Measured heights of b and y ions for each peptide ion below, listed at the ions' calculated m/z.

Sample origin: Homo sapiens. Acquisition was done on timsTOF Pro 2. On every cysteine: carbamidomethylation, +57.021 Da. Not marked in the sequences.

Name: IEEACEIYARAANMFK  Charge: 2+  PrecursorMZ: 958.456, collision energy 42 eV
243.134 | 516 b2
425.222 | 439 y3
539.265 | 471 y4
610.302 | 342 y5
732.287 | 406 b6
837.440 | 284 y7
845.371 | 1000 b7
1184.625 | 439 y10
1235.573 | 439 b10
1473.698 | 374 y12
1491.690 | 181 b13
1622.730 | 135 b14

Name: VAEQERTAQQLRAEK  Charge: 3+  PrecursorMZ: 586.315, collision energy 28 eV
428.214 | 97 b4
436.751 | 126 y7++
503.294 | 142 y4
522.793 | 188 y9++
600.844 | 189 y10++
616.378 | 90 y5
665.365 | 105 y11++
713.358 | 35 b6
729.395 | 285 y12++
741.395 | 124 b13++
744.436 | 141 y6
793.916 | 1000 y13++
805.916 | 227 b14++
814.405 | 126 b7
829.434 | 671 y14++
872.495 | 119 y7
885.442 | 158 b8
1013.501 | 122 b9

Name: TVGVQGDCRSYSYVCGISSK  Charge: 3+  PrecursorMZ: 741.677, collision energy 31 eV
258.145 | 219 b3
321.177 | 191 y3
326.160 | 221 y6++
357.213 | 198 b4
434.261 | 280 y4
485.272 | 181 b5
491.282 | 125 y5
500.742 | 209 y9++
542.293 | 219 b6
612.277 | 252 b11++
651.313 | 273 y6
655.793 | 158 b12++
657.320 | 21 b7
750.381 | 200 y7
783.856 | 569 y13++
841.369 | 221 y14++
869.880 | 348 y15++
913.445 | 47 y8
933.909 | 402 y16++
983.443 | 240 y17++
995.443 | 132 b18++
1000.477 | 336 y9
1011.954 | 1000 y18++
1060.484 | 108 b10
1223.547 | 247 b11

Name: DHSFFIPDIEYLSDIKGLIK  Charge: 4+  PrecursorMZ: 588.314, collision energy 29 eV
340.125 | 785 b3
487.194 | 854 b4
575.348 | 300 y10++
634.262 | 731 b5
639.869 | 677 y11++
747.346 | 554 b6
753.924 | 1000 y13++
786.508 | 569 y7
802.451 | 846 y14++
873.540 | 400 y8
959.426 | 485 b8
1149.688 | 161 y10
1278.730 | 385 y11

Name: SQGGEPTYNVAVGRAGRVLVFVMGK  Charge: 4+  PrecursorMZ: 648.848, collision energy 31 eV
216.098 | 853 b2
273.119 | 1000 b3
330.141 | 302 b4
335.175 | 684 y3
434.243 | 956 y4
459.183 | 507 b5
556.236 | 441 b6
680.380 | 904 y6
708.847 | 66 b14++
793.464 | 838 y7
887.019 | 662 y17++
892.532 | 728 y8
968.551 | 537 y18++
1019.075 | 684 y19++
1067.601 | 919 y20++

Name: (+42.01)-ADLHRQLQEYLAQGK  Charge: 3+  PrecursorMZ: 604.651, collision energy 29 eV
318.167 | 860 b5++
342.166 | 552 b3
403.230 | 680 y4
404.714 | 587 y7++
438.738 | 907 b7++
479.225 | 81 b4
502.767 | 808 b8++
516.314 | 169 y5
567.289 | 692 b9++
589.314 | 233 y10++
635.326 | 657 b5
648.820 | 500 b10++
667.365 | 634 y11++
679.377 | 297 y6
705.362 | 686 b11++
735.894 | 599 y12++
740.881 | 1000 b12++
763.385 | 256 b6
804.910 | 756 b13++
808.420 | 233 y7
849.950 | 267 y14++
876.469 | 500 b7
936.479 | 558 y8
1004.527 | 430 b8
1133.570 | 326 b9
1177.621 | 70 y10